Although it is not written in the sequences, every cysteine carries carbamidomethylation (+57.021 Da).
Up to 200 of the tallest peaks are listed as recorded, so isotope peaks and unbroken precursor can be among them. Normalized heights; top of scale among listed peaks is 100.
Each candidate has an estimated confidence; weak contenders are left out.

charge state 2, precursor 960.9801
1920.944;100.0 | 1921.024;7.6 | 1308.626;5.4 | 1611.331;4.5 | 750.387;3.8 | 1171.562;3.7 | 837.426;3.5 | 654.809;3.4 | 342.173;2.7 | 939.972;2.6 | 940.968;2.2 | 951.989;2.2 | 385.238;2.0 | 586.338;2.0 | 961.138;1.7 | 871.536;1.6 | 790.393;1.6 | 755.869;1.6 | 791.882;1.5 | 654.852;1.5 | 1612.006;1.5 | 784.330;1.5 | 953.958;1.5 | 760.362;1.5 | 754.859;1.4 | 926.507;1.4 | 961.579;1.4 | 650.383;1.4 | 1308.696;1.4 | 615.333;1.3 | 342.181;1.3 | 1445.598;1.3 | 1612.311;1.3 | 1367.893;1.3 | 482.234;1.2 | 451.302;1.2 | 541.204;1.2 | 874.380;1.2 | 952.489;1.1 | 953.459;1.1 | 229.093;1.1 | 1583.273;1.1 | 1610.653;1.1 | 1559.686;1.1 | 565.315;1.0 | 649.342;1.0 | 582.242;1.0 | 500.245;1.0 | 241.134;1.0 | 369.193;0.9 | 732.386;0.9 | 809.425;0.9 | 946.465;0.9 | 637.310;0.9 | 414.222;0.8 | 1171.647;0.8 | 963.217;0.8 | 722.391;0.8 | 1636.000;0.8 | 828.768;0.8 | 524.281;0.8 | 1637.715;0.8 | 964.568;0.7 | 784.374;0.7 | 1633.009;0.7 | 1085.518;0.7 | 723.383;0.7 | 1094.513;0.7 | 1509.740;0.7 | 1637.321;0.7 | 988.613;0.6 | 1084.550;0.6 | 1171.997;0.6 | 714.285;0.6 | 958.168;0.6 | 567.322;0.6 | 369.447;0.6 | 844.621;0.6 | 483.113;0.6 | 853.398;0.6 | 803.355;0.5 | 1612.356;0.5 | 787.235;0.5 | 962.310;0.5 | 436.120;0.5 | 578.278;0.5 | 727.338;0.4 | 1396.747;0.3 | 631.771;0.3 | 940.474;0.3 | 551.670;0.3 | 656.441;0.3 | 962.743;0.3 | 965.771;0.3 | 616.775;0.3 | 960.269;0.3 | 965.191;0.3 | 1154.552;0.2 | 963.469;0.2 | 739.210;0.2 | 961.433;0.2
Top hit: GGNLASIHSVEEYEFLR [0.90]
Modified residues: none | Calculated monoisotopic mass: 1919.9377 Da | Precursor mass error: +4.1 ppm | Protein: Galactose-specific lectin nattectin-like (LOC116046602, A0A8C9Z694) | Protein positions: 64-80 | Neutral mass: 1919.946 Da
Matched peaks:
229.093: b_3
342.181: b_4
482.234: b_6-H2O
500.245: b_6
654.809: y_10(2+)
722.391: a_8
732.386: b_8-H2O
750.387: b_8
754.859: y_12(2+)
790.393: y_13(2+)
809.425: a_9
837.426: b_9
951.989: prec-H2O(2+)
952.489: prec-H2O(2+) iso1
1084.550: y_8
1154.552: y_9-NH3
1171.562: y_9
1308.626: y_10
1920.944: prec

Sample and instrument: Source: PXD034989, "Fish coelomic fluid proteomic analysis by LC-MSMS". Cleavage enzyme: trypsin. Instrument used: timsTOF Pro.